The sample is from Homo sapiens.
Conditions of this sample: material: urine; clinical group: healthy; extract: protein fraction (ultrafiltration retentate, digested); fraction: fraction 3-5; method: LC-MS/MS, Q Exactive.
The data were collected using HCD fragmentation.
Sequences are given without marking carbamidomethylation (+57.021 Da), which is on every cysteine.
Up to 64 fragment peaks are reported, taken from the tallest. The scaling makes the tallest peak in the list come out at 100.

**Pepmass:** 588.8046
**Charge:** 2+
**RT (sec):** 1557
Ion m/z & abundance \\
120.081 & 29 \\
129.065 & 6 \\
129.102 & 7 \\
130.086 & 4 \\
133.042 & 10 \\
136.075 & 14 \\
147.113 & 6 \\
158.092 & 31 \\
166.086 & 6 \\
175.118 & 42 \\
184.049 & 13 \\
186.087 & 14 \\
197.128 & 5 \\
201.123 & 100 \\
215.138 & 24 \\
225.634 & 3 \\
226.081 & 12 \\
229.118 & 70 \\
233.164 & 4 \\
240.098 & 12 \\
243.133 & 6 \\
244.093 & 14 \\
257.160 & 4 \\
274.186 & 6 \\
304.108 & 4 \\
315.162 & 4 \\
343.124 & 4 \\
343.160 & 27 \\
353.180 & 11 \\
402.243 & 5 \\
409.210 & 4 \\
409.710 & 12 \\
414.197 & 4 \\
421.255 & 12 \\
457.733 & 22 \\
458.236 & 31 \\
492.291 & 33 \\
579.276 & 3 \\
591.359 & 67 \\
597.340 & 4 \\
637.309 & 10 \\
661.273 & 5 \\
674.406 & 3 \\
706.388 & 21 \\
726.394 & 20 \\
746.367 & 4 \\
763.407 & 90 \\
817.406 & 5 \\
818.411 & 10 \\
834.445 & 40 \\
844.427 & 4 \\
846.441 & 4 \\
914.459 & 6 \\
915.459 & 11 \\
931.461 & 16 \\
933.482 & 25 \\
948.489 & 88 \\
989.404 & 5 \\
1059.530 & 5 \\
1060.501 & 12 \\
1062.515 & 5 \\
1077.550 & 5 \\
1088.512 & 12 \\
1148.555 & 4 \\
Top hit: VENAGDVAFVR
Estimated probability: 99%
Intensity explained: 68%
Backbone bonds with an ion: 9 of 10
Source protein: Melanotransferrin (MELTF, P08582)
Protein positions: 564-574
Species: Homo sapiens
Measured neutral mass: 1175.595 Da
What each peak is: 120.081: immonium F, 129.065: internal AG, 158.092: y1-NH3, 175.118: y1, 186.087: internal NA, 201.123: a2, 226.081: internal EN-H2O, 229.118: b2, 244.093: internal EN, 257.160: y2-NH3, 274.186: y2, 315.162: a3, 343.160: b3, 409.210: y8-NH3++, 414.197: b4, 421.255: y3, 492.291: y4, 591.359: y5, 706.388: y6, 763.407: y7, 834.445: y8, 931.461: y9-NH3, 948.489: y9, 1060.501: y10-NH3